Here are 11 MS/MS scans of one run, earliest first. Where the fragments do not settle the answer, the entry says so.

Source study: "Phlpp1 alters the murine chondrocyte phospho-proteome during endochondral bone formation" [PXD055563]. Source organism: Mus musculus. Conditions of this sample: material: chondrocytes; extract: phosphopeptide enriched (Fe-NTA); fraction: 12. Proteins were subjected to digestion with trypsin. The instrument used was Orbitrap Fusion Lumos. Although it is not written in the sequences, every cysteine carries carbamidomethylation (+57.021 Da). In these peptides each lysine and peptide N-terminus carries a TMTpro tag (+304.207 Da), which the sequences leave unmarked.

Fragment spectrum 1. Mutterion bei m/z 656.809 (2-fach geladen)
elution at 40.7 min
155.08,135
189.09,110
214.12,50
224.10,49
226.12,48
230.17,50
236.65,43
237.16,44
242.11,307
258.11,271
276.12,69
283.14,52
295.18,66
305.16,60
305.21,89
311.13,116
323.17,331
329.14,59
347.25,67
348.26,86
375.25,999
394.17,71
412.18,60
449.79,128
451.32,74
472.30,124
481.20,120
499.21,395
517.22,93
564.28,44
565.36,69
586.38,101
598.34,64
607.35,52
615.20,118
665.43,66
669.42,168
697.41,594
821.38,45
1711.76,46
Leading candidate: APPQPGSS(ph)TS
Confidence in the match: less likely, 20%
Other contenders: APPQPGS(ph)STS - less likely, 15%; APPQPGSST(ph)S - less likely, 10%; APPQPGSSTS(ph) - less likely, 10%
Positional isomers that this scan does not fully resolve.
Labelled peaks, taking the likeliest candidate:
189.09,y(2)-H2O
276.12,y(3)-H3PO4
305.21,whole tag
348.26,a(1)
517.22,y(6)-H3PO4
615.20,y(6)

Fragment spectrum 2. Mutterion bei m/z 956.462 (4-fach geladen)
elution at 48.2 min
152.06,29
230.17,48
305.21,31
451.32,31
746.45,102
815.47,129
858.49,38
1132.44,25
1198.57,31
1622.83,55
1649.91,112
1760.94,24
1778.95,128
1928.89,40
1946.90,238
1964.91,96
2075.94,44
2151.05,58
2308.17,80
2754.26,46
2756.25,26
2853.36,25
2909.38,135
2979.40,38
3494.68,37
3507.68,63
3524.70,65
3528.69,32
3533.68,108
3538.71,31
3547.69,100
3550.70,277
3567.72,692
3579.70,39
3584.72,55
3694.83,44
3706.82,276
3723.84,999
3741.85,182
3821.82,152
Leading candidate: GLRDS(ph)PSSSEDREEDEPSSRPVTSQTASK
Confidence in the match: about even, 50%
Labelled peaks:
305.21,whole tag
451.32,y(1)
746.45,b(4)
815.47,b(5)-H3PO4
1649.91,y(13)
1760.94,y(14)-H2O
1778.95,y(14)
1946.90,b(15)-H3PO4
2075.94,b(16)-H3PO4
2308.17,y(18)
2979.40,y(25)-H3PO4

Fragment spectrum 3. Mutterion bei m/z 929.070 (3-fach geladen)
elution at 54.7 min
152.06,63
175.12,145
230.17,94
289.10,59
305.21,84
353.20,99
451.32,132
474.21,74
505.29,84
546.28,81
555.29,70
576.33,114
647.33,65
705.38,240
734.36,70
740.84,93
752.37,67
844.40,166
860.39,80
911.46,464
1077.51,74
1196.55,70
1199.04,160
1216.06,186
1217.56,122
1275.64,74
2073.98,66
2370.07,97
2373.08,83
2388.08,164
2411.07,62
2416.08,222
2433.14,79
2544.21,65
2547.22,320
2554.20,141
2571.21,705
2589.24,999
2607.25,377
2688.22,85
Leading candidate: ERDHS(ph)PTPSVFNS(ph)DEERYR
Confidence in the match: about even, 55%
Other contenders: ERDHSPT(ph)PSVFNS(ph)DEERYR - less likely, 20%; ERDHS(ph)PTPS(ph)VFNSDEERYR - less likely, 10%
Positional isomers that this scan does not fully resolve.
Taxon: Mus musculus
Labelled peaks, taking the likeliest candidate:
175.12,y(1)
305.21,whole tag
353.20,b(3)++
555.29,b(7)-H3PO4++
647.33,b(9)-H3PO4++
705.38,b(3)
734.36,y(5)-H2O
740.84,y(12)-H3PO4++
752.37,y(5)
911.46,b(5)-H3PO4

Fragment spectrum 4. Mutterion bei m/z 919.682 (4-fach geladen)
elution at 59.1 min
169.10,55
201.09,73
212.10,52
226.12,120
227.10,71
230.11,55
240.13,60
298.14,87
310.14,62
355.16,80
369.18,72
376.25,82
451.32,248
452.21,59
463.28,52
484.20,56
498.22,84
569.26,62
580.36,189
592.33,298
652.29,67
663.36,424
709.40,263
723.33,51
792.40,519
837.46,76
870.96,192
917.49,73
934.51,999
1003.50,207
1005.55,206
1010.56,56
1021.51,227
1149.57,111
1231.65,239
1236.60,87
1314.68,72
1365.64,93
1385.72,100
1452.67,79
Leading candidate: ASEAEQTQSESPAAEEATAAT(ph)PEAPQEEK
Confidence in the match: almost certain, 98%
Taxon: Mus musculus
Labelled peaks:
169.10,internal PA
201.09,internal EA
212.10,internal QT-H2O
226.12,internal PQ
227.10,internal PE
230.11,internal QT
240.13,internal PAA
298.14,internal PEA
355.16,internal PQE
369.18,internal PAAE
376.25,b(1)
451.32,y(1)
463.28,b(2)
484.20,internal PQEE
498.22,internal PAAEE
569.26,internal PAAEEA
580.36,y(2)
592.33,b(3)
652.29,internal PEAPQE
663.36,b(4)
709.40,y(3)
792.40,b(5)
837.46,y(4)
917.49,y(5)-NH3
934.51,y(5)
1003.50,b(7)-H2O
1005.55,y(6)
1021.51,b(7)
1149.57,b(8)
1231.65,y(8)
1236.60,b(9)
1314.68,y(9)-H3PO4
1365.64,b(10)
1385.72,y(10)-H3PO4
1452.67,b(11)

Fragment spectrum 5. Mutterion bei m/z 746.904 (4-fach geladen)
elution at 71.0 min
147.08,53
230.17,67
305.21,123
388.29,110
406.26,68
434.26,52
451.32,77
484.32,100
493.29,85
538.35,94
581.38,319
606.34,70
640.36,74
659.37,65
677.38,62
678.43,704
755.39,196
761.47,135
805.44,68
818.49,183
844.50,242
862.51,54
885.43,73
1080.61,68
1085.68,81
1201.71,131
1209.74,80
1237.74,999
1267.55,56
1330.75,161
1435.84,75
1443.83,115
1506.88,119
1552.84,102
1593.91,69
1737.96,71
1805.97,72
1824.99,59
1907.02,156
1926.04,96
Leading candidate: EATAQKPTASSGSTVTT(ph)PPPLVR
Confidence in the match: almost certain, 98%
Taxon: Mus musculus
Labelled peaks:
305.21,whole tag
406.26,a(1)
434.26,b(1)
484.32,y(4)
581.38,y(5)
606.34,b(3)
659.37,b(4)-H2O
677.38,b(4)
678.43,y(6)
761.47,y(7)-H3PO4
805.44,b(5)
862.51,y(8)-H3PO4
1209.74,a(6)
1237.74,b(6)
1435.84,b(8)
1506.88,b(9)
1552.84,y(16)-H3PO4
1593.91,b(10)
1737.96,b(12)
1824.99,b(13)
1926.04,b(14)

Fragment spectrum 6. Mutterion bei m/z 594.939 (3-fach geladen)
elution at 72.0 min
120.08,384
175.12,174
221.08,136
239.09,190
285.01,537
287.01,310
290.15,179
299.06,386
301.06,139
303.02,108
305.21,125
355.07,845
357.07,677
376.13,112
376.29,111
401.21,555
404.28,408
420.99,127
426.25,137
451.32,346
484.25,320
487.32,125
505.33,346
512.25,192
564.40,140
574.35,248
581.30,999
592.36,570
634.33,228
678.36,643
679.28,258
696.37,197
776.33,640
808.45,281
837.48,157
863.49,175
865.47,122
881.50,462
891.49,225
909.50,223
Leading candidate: VTSFST(ph)PPT(ph)PER
Confidence in the match: about even, 55%
Other contenders: VTSFS(ph)TPPT(ph)PER - about even, 45%
Positional isomers that this scan does not fully resolve.
Labelled peaks, taking the likeliest candidate:
120.08,F immonium
175.12,y(1)
305.21,whole tag
376.13,internal T(ph)PP
376.29,a(1)
401.21,y(3)
404.28,b(1)
484.25,y(4)-H3PO4
487.32,b(2)-H2O
505.33,b(2)
574.35,b(3)-H2O
581.30,y(5)-H3PO4
592.36,b(3)
678.36,y(6)-H3PO4
679.28,y(5)
776.33,y(6)
808.45,b(5)-H2O
909.50,b(6)-H3PO4

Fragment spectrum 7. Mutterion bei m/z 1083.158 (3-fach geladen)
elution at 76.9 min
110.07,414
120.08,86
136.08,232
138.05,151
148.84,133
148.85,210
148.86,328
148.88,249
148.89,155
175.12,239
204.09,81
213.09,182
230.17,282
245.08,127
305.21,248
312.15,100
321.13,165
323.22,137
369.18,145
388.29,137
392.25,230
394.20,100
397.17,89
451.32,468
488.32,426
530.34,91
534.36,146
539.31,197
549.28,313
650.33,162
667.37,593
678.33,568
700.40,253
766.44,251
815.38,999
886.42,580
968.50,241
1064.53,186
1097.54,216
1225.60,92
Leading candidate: SFQVSDEQYPDATDEDLTS(ph)HM(ox)K
Confidence in the match: about even, 50%
Other contenders: SFQVSDEQYPDATDEDLT(ph)SHM(ox)K - less likely, 20%; SFQVSDEQY(ph)PDATDEDLTSHM(ox)K - less likely, 10%; SFQVSDEQYPDAT(ph)DEDLTSHM(ox)K - less likely, 10%
Positional isomers that this scan does not fully resolve.
Taxon: Mus musculus
Labelled peaks, taking the likeliest candidate:
110.07,H immonium
120.08,F immonium
136.08,Y immonium
305.21,whole tag
392.25,b(1)
451.32,y(1)
534.36,y(2)-CH4SO
539.31,b(2)
667.37,b(3)
766.44,b(4)
968.50,b(6)
1097.54,b(7)
1225.60,b(8)

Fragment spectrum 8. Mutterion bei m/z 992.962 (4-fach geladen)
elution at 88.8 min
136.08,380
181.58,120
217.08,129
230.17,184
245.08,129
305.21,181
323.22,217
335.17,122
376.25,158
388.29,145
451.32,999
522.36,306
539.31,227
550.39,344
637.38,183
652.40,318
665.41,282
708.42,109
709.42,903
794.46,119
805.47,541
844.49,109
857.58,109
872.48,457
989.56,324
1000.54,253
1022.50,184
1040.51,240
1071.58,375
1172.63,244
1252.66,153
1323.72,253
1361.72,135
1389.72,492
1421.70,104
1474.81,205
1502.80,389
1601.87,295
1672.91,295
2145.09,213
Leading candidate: AYLGYQATPSGSSGSLSTSSSSS(ph)PPGT(ph)PSPADAK
Confidence in the match: less likely, 20%
Other contenders: AYLGYQATPS(ph)GSSGSLSTSSSSSPPGT(ph)PSPADAK - less likely, 5%; AYLGYQATPSGS(ph)SGSLSTSSSSSPPGT(ph)PSPADAK - less likely, 5%; AYLGYQATPSGSS(ph)GSLSTSSSSSPPGT(ph)PSPADAK - less likely, 5%
Positional isomers that this scan does not fully resolve.
Labelled peaks, taking the likeliest candidate:
136.08,Y immonium
305.21,whole tag
376.25,b(1)
451.32,y(1)
522.36,y(2)
539.31,b(2)
637.38,y(3)
652.40,b(3)
708.42,y(4)
709.42,b(4)
805.47,y(5)
844.49,a(5)
872.48,b(5)
989.56,y(7)
1000.54,b(6)
1071.58,b(7)
1172.63,b(8)
1252.66,b(9)-NH3
1323.72,y(11)-H3PO4
1421.70,y(11)

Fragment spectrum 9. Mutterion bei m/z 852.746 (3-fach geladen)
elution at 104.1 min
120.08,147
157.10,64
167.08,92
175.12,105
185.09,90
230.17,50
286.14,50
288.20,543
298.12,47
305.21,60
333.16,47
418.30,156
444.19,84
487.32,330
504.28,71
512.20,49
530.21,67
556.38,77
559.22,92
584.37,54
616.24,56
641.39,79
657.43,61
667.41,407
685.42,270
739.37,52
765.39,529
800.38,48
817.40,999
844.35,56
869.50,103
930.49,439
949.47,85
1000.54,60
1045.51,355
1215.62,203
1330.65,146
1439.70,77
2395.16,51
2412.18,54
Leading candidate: LS(ph)PTPSMQDGLDLPSETDLR
Confidence in the match: almost certain, 98%
Taxon: Mus musculus
Labelled peaks:
157.10,internal PS-CO
167.08,internal PS-H2O
175.12,y(1)
185.09,internal PS
286.14,internal TPS
288.20,y(2)
305.21,whole tag
418.30,b(1)
444.19,internal PSMQ
487.32,b(2)-H3PO4
504.28,y(4)
530.21,internal PSETD
559.22,internal PSMQD
584.37,b(3)-H3PO4
616.24,internal PSMQDG
685.42,b(4)-H3PO4
765.39,b(4)-H2O
800.38,y(7)-NH3
817.40,y(7)
869.50,b(6)-H3PO4
930.49,y(8)
949.47,b(6)-H2O
1000.54,b(7)-H3PO4
1045.51,y(9)
1215.62,y(11)
1330.65,y(12)

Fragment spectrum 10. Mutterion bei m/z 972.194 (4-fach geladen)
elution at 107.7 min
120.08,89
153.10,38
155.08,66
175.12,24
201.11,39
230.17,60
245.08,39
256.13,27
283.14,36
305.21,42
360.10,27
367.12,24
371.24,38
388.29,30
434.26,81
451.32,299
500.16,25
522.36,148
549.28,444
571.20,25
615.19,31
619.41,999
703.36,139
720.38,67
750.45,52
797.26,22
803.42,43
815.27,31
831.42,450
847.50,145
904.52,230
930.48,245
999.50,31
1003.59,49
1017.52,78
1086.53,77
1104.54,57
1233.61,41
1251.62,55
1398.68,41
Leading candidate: EDPGQVSSFFNS(ph)EEAESGEDEDIVGPMPAK
Confidence in the match: about even, 50%
Other contenders: EDPGQVSSFFNSEEAES(ph)GEDEDIVGPMPAK - about even, 45%
Positional isomers that this scan does not fully resolve.
Taxon: Mus musculus
Labelled peaks, taking the likeliest candidate:
120.08,F immonium
155.08,internal PG
245.08,internal ED
283.14,internal PGQ
305.21,whole tag
360.10,internal DED
434.26,b(1)
451.32,y(1)
522.36,y(2)
549.28,b(2)
619.41,y(3)
703.36,b(4)
750.45,y(4)
803.42,a(5)
831.42,b(5)
847.50,y(5)
904.52,y(6)
930.48,b(6)
999.50,b(7)-H2O
1003.59,y(7)
1017.52,b(7)
1086.53,b(8)-H2O
1104.54,b(8)
1233.61,b(9)-H2O
1251.62,b(9)
1398.68,b(10)

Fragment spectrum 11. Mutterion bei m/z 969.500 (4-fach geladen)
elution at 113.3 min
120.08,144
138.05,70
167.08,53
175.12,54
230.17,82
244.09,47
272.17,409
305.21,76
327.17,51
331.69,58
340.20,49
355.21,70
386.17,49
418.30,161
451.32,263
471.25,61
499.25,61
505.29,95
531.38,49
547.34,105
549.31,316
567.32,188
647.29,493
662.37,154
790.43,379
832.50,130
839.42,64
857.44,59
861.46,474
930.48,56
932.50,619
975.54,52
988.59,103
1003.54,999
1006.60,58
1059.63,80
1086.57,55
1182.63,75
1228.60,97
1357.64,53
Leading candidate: LEDQAAAPSSGGLGSLTPSAAGSTSSLAGVGLLPPT(ph)PR
Confidence in the match: highly likely, 90%
Taxon: Mus musculus
Labelled peaks:
175.12,y(1)
244.09,internal DQ
272.17,y(2)
305.21,whole tag
327.17,internal AAPS
355.21,y(3)-H3PO4
386.17,internal DQAA
418.30,b(1)
499.25,internal PSSGGL
547.34,b(2)
549.31,y(5)-H3PO4
647.29,y(5)
662.37,b(3)
790.43,b(4)
832.50,y(8)-H3PO4
861.46,b(5)
930.48,y(8)
932.50,b(6)
975.54,a(7)
988.59,y(10)-H3PO4
1003.54,b(7)
1059.63,y(11)-H3PO4
1086.57,y(10)